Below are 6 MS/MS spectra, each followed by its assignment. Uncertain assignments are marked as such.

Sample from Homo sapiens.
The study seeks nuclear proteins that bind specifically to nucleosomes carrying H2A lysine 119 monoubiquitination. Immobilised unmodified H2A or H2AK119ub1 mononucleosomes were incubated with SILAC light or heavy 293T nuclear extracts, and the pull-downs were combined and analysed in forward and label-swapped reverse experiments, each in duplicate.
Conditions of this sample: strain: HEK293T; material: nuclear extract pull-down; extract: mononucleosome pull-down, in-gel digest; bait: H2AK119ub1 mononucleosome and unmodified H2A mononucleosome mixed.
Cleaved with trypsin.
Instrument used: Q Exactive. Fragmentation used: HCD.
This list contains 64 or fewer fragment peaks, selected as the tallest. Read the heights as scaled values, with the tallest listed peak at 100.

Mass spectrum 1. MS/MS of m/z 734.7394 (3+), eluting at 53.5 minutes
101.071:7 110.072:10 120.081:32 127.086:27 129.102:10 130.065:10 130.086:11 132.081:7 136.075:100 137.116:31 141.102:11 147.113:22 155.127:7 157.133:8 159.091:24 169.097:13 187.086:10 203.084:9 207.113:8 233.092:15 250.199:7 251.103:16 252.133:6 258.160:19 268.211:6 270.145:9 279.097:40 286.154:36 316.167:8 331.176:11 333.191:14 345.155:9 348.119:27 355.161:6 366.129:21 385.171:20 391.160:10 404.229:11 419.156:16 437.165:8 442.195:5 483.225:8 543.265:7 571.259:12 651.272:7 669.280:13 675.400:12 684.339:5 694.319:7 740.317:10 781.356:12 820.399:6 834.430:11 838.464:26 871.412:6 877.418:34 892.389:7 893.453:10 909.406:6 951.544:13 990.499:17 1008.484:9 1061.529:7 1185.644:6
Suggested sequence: VWIK[Label:13C(6)15N(2)]PGAEQSFLYGNHVLK[Label:13C(6)15N(2)]
Certainty: 0.90
Mass error: -0.2 ppm | Bonds covered: 8 of 18 | Stretches of unproven order: V1-W2, I3-K4, P5-Q9, S10-F11, G14-V17
Assigned peaks: 155.127: y1, 268.211: y2, 675.400: y6, 838.464: y7, 951.544: y8, 1185.644: y10, 834.430: y15^2+, 286.154: b2, 137.116: y1-H2O, 250.199: y2-H2O, 258.160: a2, 355.161: PGAE internal, 101.071: immonium Q, 110.072: immonium H, 120.081: immonium F, 136.075: immonium Y, 159.091: immonium W

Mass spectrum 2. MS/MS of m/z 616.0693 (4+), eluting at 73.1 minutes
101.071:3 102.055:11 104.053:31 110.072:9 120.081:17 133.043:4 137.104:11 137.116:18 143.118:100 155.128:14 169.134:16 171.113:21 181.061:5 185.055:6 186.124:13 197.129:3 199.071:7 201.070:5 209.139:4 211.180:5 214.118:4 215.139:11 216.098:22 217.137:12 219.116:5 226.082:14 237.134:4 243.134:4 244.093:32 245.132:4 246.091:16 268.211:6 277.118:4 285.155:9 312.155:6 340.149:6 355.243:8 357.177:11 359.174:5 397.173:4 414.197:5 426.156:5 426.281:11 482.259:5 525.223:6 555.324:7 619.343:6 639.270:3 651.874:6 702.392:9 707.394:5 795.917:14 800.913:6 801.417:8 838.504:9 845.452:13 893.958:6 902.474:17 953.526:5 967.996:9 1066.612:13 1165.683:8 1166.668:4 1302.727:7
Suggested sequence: GLNELMNVC[Carbamidomethyl]QHVLDK[Label:13C(6)15N(2)]FEASIK[Label:13C(6)15N(2)]
Certainty: 0.99
Mass error: +0.2 ppm | Bonds covered: 18 of 20 | Stretches of unproven order: G1-L2, C9-Q10
Assigned peaks: 155.128: y1, 268.211: y2, 355.243: y3, 426.281: y4, 555.324: y5, 702.392: y6, 838.504: y7, 953.526: y8, 1066.612: y9, 1165.683: y10, 1302.727: y11, 651.874: y11^2+, 795.917: y13^2+, 845.452: y14^2+, 902.474: y15^2+, 967.996: y16^2+, 171.113: b2, 285.155: b3, 414.197: b4, 137.116: y1-H2O, 707.394: y12-NH3^2+, 893.958: y15-NH3^2+, 397.173: b4-NH3, 143.118: a2, 186.124: NV-CO internal, 209.139: HV-CO internal, 214.118: NV internal, 215.139: EL-CO internal, 216.098: NE-CO internal, 217.137: LM-CO internal, 226.082: NE-H2O internal, 237.134: HV internal, 243.134: EL internal, 244.093: NE internal, 245.132: LM internal, 246.091: MN internal, 277.118: FE internal, 357.177: LNE internal, 359.174: LMN internal, 426.156: C[Carbamidomethyl]QH internal, 525.223: VC[Carbamidomethyl]QH internal, 101.071: immonium Q, 102.055: immonium E, 104.053: immonium M, 110.072: immonium H, 120.081: immonium F, 133.043: immonium C(cam)

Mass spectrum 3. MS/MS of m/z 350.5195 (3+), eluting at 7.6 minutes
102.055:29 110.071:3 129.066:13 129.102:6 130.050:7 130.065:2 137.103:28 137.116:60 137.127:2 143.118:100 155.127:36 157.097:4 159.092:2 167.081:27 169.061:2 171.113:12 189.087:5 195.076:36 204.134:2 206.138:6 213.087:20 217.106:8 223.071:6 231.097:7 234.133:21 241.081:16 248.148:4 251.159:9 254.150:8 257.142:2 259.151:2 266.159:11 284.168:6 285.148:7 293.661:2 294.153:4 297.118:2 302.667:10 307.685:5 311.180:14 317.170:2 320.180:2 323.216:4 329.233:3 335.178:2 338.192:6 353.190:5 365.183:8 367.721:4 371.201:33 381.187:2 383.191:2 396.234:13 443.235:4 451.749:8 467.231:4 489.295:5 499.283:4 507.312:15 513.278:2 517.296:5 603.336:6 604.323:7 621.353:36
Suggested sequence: EEGINK[Label:13C(6)15N(2)]SEK[Label:13C(6)15N(2)]
Certainty: 0.99
Mass error: -0.5 ppm | Bonds covered: 7 of 8 | Stretches of unproven order: none
Assigned peaks: 155.127: y1, 284.168: y2, 371.201: y3, 507.312: y4, 621.353: y5, 311.180: y5^2+, 367.721: y6^2+, 396.234: y7^2+, 137.116: y1-H2O, 266.159: y2-H2O, 353.190: y3-H2O, 489.295: y4-H2O, 604.323: y5-NH3, 302.667: y5-NH3^2+, 451.749: y8-H2O^2+, 241.081: b2-H2O, 102.055: a1, 231.097: a2, 320.180: NK[Label:13C(6)15N(2)]S-H2O internal, 338.192: NK[Label:13C(6)15N(2)]S internal, 467.231: NK[Label:13C(6)15N(2)]SE internal

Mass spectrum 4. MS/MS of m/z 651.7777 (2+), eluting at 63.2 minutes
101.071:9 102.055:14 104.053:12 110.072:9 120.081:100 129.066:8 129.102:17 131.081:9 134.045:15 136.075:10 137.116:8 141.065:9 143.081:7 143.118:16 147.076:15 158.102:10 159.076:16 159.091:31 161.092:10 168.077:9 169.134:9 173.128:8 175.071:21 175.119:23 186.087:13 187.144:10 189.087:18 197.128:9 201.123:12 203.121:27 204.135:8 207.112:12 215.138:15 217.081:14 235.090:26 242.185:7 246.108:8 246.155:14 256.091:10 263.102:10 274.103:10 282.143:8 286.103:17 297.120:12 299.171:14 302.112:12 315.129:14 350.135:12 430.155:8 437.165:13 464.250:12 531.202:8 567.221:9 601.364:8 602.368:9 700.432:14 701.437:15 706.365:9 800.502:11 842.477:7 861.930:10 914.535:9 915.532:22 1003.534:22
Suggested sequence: SSFDWLTGSSTD
Certainty: 0.75
Assigned peaks: 134.045: y1, 235.090: y2, 567.221: y6, 175.071: b2, 437.165: b4, 217.081: y2-H2O, 147.076: a2, 246.108: TGS internal, 350.135: SFD internal, 120.081: immonium F, 159.091: immonium W

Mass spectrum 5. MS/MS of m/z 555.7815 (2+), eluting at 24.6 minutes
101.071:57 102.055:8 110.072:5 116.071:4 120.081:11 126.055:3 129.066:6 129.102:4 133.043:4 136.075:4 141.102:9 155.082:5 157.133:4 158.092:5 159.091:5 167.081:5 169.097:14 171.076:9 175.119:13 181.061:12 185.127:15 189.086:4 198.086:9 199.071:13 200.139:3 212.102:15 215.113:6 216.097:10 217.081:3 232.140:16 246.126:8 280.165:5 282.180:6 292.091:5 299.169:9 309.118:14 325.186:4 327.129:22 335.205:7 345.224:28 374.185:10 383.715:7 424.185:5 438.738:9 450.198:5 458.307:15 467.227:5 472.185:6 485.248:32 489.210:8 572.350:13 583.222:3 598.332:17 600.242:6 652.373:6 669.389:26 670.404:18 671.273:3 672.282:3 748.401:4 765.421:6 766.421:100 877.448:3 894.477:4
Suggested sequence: ESQPAIWNR[Label:13C(6)15N(4)]
Certainty: 0.99
Mass error: -0.8 ppm | Bonds covered: 6 of 8 | Stretches of unproven order: E1-S2, P4-A5
Assigned peaks: 185.127: y1, 299.169: y2, 485.248: y3, 598.332: y4, 766.421: y6, 383.715: y6^2+, 894.477: y7, 217.081: b2, 877.448: y7-NH3, 199.071: b2-H2O, 327.129: b3-H2O, 424.185: b4-H2O, 102.055: a1, 189.086: a2, 282.180: PAI internal, 101.071: immonium Q, 159.091: immonium W

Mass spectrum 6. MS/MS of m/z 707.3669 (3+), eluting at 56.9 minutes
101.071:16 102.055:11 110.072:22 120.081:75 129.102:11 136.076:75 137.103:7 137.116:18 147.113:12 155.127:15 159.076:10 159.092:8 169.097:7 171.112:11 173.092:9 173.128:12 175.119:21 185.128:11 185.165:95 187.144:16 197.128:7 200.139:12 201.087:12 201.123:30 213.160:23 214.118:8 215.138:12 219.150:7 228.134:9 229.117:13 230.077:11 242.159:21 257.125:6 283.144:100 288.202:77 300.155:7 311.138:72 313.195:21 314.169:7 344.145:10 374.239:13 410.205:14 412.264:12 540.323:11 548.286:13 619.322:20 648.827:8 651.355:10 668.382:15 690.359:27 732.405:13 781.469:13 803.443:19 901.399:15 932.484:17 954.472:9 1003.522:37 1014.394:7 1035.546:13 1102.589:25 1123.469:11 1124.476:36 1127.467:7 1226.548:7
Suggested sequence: LVDNFQHEENLLQQVASK[Label:13C(6)15N(2)]
Certainty: 0.99
Mass error: -0.0 ppm | Bonds covered: 9 of 17 | Stretches of unproven order: L1-V2, D3-N10
Assigned peaks: 155.127: y1, 242.159: y2, 313.195: y3, 412.264: y4, 540.323: y5, 668.382: y6, 781.469: y7, 954.472: y16^2+, 213.160: b2, 1226.548: b10, 137.116: y1-H2O, 651.355: y6-NH3, 185.165: a2, 101.071: immonium Q, 102.055: immonium E, 110.072: immonium H, 120.081: immonium F